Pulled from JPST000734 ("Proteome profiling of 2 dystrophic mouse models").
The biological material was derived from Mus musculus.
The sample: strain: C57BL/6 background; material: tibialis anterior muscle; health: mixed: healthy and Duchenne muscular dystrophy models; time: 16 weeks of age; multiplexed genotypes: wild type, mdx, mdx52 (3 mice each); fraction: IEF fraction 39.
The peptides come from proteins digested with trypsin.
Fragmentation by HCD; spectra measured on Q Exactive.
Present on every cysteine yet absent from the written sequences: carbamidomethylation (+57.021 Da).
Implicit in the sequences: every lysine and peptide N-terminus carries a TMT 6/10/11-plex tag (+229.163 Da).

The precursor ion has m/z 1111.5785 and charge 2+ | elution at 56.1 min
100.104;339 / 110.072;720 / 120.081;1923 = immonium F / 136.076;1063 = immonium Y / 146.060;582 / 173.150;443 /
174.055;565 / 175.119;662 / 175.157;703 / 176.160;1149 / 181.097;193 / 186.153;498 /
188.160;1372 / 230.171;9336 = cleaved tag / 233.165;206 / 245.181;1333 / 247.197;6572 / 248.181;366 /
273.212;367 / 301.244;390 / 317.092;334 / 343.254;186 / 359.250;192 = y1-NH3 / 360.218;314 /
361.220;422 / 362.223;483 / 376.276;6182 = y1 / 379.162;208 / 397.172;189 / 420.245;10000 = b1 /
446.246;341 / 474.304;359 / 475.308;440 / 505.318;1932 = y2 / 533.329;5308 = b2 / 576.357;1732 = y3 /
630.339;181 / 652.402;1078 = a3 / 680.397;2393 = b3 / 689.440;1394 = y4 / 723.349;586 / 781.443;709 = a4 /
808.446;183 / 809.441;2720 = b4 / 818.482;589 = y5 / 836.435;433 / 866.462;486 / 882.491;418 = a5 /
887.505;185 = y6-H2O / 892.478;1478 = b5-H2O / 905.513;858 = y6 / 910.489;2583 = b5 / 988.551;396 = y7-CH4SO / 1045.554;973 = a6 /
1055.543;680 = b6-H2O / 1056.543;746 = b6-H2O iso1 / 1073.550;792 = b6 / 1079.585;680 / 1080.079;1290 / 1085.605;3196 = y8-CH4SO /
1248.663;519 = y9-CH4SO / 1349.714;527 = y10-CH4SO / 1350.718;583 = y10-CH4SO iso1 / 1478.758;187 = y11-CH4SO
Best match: W(+3.99)LFETYPM(+15.99)SELAEK
Match confidence: leaning
Could also be: W(+3.99)LFETYP(+15.99)MSELAEK [doubtful]
Localization is not certain.
Protein match: Xin actin-binding repeat-containing protein 1 (Xirp1, O70373) | Location: 600-613 | Taxon: Mus musculus | Precursor neutral mass: 2221.142 Da